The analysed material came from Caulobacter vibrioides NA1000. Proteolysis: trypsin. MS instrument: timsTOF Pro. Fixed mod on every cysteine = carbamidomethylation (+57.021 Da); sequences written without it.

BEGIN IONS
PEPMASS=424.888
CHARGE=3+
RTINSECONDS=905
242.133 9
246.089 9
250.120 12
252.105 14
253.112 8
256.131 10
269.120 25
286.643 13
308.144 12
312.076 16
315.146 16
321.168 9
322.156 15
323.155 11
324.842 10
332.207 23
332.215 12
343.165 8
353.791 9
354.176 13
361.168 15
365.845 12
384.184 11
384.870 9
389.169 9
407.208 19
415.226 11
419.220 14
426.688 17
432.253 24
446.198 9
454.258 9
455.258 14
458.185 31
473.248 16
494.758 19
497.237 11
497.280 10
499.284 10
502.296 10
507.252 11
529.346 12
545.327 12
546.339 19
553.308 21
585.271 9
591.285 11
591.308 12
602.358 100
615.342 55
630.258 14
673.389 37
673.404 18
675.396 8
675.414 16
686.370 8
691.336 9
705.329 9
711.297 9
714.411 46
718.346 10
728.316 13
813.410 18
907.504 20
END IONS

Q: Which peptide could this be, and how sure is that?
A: GGHNPHAGLAVSR (high, 99%)

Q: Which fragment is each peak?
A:
* 432.25 = y4
* 602.36 = y6
* 673.39 = y7
* 907.50 = y9
* 454.26 = y9++
* 252.11 = b3
* 728.32 = b8
* 415.23 = y4-NH3
* 711.30 = b8-NH3